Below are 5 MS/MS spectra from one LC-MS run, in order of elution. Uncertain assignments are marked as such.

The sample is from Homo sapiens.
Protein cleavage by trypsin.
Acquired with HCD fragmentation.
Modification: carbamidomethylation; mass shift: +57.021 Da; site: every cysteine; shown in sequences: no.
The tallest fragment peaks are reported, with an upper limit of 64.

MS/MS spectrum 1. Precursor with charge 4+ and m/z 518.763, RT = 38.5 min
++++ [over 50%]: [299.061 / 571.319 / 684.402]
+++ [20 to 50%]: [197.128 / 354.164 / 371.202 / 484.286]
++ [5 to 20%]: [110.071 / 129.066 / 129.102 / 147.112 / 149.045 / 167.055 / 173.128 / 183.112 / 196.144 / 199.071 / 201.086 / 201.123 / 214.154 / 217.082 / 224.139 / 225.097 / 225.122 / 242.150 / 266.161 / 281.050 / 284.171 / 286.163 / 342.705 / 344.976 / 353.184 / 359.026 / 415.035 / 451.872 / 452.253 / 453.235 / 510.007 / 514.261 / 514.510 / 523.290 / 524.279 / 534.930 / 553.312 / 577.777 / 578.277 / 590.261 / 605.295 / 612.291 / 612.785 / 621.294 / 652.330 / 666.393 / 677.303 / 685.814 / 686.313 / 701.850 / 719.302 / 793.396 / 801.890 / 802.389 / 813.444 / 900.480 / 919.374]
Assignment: QIEVAEKEMNSELSLSHK 0.99
Peak labels:
y1 147.11
y2 284.17
y3 371.20
y4 484.29
y5 571.32
y5^2+ 286.16
y6 684.40
y6^2+ 342.71
y7 813.44
y8 900.48
y12^2+ 701.85
y14^2+ 801.89
y14^3+ 534.93
b2 242.15
y1-H2O 129.10
y2-H2O 266.16
y5-H2O 553.31
y6-H2O 666.39
b2-H2O 224.14
b2-NH3 225.12
b3-H2O 353.18
b3-NH3 354.16
b4-H2O 452.25
b4-NH3 453.24
b5-H2O 523.29
b6-H2O 652.33
b10-H2O^2+ 577.78
b11-H2O^2+ 621.29
b12-H2O^2+ 685.81
b12-NH3^2+ 686.31
a2 214.15
precursor-H2O^4+ 514.26
precursor-NH3^4+ 514.51
internal LS-CO 173.13
internal LS-H2O 183.11
internal SE-H2O 199.07
internal AE 201.09
internal LS 201.12
internal SE 217.08
internal SH 225.10
immonium H 110.07
b10-H2O^2+ isotope 578.28
y14^2+ isotope 802.39

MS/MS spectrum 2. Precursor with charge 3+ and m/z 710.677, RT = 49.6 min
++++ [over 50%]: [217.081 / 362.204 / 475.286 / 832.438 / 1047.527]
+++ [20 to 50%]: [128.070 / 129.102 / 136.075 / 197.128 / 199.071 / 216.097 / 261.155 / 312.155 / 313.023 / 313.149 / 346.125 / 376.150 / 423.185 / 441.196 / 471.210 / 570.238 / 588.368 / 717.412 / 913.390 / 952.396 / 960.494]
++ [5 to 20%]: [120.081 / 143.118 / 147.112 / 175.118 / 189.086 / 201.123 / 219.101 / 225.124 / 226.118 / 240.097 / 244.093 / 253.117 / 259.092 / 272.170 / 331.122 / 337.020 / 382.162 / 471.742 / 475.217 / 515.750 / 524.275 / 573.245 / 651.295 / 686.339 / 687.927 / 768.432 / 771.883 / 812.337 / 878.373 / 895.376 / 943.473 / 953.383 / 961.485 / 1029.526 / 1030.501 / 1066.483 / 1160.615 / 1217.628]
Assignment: [Gln->pyro-Glu]-QLSEEQNTGISQDEILTNK 0.99
Peak labels:
y1 147.11
y2 261.16
y3 362.20
y4 475.29
y5 588.37
y6 717.41
y7 832.44
y8 960.49
y9 1047.53
y9^2+ 524.28
y10 1160.62
y11 1217.63
b2 225.12
b3 312.16
b4 441.20
b5 570.24
b7 812.34
b8 913.39
y1-H2O 129.10
y8-NH3 943.47
y8-H2O^2+ 471.74
y9-H2O 1029.53
y9-NH3 1030.50
y9-NH3^2+ 515.75
y14-H2O^2+ 771.88
b4-H2O 423.19
b8-H2O 895.38
b9-H2O 952.40
b9-NH3 953.38
a2 197.13
internal SE-CO 189.09
internal SE-H2O 199.07
internal LS 201.12
internal NT 216.10
internal SE 217.08
internal QD 244.09
internal EE 259.09
internal SQD 331.12
internal SEE 346.13

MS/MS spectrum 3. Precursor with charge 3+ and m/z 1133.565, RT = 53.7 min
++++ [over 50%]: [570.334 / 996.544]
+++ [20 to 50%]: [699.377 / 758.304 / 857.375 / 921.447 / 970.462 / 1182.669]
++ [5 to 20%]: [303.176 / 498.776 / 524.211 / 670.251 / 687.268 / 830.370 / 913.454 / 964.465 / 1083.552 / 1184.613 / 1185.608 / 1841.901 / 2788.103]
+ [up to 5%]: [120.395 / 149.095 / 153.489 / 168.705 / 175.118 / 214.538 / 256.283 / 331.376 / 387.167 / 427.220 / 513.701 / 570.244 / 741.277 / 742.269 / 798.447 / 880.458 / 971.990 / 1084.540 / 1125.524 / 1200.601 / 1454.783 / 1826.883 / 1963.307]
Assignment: QGSPN[Deamidated]GYAVLLATQATPSGLGTEGMPTVEPGLQR 0.45; alternatively Q[Deamidated]GSPNGYAVLLATQATPSGLGTEGMPTVEPGLQR 0.15
Peak labels for the first candidate:
y1 175.12
y2 303.18
y5 570.33
y6 699.38
y7 798.45
y9 996.54
y9^2+ 498.78
y11 1184.61
y18^2+ 913.45
b6-H2O 524.21
b7-H2O 687.27
b8-H2O 758.30
b9-H2O 857.38
b10-H2O 970.46
b11-H2O 1083.55
b11-NH3 1084.54
internal GMPT 387.17
internal PTVE 427.22
y11 isotope 1185.61

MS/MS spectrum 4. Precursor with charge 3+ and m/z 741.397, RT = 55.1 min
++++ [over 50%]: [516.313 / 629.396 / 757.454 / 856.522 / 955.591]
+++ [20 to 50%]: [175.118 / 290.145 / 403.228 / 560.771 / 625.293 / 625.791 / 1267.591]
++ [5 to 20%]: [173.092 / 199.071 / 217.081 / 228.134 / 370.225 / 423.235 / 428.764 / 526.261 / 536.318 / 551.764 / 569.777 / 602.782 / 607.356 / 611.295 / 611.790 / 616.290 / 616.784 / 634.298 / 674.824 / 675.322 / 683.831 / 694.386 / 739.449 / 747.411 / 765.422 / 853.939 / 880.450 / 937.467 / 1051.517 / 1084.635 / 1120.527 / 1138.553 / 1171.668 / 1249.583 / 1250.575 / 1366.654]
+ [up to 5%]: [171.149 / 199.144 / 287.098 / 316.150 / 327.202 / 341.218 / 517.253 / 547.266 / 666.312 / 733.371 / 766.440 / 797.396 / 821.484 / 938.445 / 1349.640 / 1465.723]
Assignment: TALHLASAN[Deamidated]GNSEVVQLLLDR 0.99
Peak labels:
y1 175.12
y2 290.15
y3 403.23
y4 516.31
y5 629.40
y6 757.45
y7 856.52
y7^2+ 428.76
y8 955.59
y9 1084.64
y10 1171.67
b2 173.09
b4 423.24
b5 536.32
b6 607.36
b7 694.39
b8 765.42
b9 880.45
b10 937.47
b11 1051.52
b11^2+ 526.26
b12 1138.55
b12^2+ 569.78
b13 1267.59
b13^2+ 634.30
b14 1366.65
b14^2+ 683.83
b15 1465.72
b15^2+ 733.37
b16^2+ 797.40
b17^2+ 853.94
y6-H2O 739.45
y6-H2O^2+ 370.23
b8-H2O 747.41
b11-H2O^2+ 517.25
b12-H2O 1120.53
b12-H2O^2+ 560.77
b13-H2O 1249.58
b13-H2O^2+ 625.29
b13-NH3^2+ 625.79
b14-NH3 1349.64
b14-H2O^2+ 674.82
b14-NH3^2+ 675.32
internal VV-CO 171.15
internal SE-H2O 199.07
internal VV 199.14
internal SE 217.08
internal VQ 228.13
internal N[Deamidated]GN 287.10
internal SEV 316.15
internal VVQ 327.20
internal VQL 341.22

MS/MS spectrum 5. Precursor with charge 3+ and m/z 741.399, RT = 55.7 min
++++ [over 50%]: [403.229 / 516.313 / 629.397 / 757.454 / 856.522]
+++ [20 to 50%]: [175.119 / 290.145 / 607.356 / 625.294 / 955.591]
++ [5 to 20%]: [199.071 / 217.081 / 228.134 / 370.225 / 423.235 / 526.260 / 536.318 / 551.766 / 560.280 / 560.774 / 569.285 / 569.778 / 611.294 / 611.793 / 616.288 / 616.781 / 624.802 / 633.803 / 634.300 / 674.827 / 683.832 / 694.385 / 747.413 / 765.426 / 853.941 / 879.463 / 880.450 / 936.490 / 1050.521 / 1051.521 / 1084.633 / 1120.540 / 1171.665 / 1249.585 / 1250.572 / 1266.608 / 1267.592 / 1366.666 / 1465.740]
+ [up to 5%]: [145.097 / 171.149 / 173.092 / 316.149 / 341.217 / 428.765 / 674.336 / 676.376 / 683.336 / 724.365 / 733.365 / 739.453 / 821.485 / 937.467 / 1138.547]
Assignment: TALHLASAN[Deamidated]GNSEVVQLLLDR 0.90; alternatively TALHLASANGN[Deamidated]SEVVQLLLDR 0.05
Peak labels for the first candidate:
y1 175.12
y2 290.15
y3 403.23
y4 516.31
y5 629.40
y6 757.45
y7 856.52
y7^2+ 428.77
y8 955.59
y9 1084.63
y10 1171.67
b2 173.09
b4 423.24
b5 536.32
b6 607.36
b7 694.39
b8 765.43
b9 880.45
b10 937.47
b11 1051.52
b11^2+ 526.26
b12 1138.55
b12^2+ 569.78
b13 1267.59
b13^2+ 634.30
b14 1366.67
b14^2+ 683.83
b15^2+ 733.37
b17^2+ 853.94
y6-H2O^2+ 370.23
b7-H2O 676.38
b8-H2O 747.41
b12-H2O 1120.54
b12-H2O^2+ 560.77
b13-H2O 1249.59
b13-NH3 1250.57
b13-H2O^2+ 625.29
b14-H2O^2+ 674.83
b15-H2O^2+ 724.37
a2 145.10
internal SE-H2O 199.07
internal SE 217.08
internal VQ 228.13
internal SEV 316.15
internal VQL 341.22